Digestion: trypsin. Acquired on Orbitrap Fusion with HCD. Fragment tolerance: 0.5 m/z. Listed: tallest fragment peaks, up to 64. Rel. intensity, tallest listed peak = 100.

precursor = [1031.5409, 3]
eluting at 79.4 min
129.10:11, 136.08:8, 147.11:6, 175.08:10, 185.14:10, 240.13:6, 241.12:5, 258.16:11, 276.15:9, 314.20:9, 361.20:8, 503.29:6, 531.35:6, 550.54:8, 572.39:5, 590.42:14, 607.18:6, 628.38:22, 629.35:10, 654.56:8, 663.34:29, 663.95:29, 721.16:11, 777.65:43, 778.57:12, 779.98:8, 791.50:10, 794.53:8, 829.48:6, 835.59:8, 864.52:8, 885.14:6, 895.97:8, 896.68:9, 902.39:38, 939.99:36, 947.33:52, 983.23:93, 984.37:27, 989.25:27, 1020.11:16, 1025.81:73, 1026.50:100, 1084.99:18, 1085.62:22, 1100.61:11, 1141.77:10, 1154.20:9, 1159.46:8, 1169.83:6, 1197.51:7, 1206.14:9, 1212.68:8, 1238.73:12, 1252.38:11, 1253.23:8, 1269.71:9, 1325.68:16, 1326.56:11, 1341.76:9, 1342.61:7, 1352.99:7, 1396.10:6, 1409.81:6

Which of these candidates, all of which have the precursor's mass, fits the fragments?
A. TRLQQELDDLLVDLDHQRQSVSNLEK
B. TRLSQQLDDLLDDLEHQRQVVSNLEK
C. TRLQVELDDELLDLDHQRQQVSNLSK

Option A. Matching the b and y ions to the spectrum gives 18 for A, 9 for B and 7 for C.

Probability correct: 0.99
Matched peaks:
129.10 → y1-H2O
147.11 → y1
240.13 → b2-H2O
258.16 → b2
276.15 → y2
314.20 → b5++
503.29 → y4
572.39 → y5-H2O
590.42 → y5
663.34 → b11++ or y11++
777.65 → y13++
779.98 → y20+++
902.39 → b23+++
939.99 → b24+++
983.23 → b25+++
1025.81 → p-H2O+++
1212.68 → b10
1252.38 → b21++
1325.68 → y11 or b11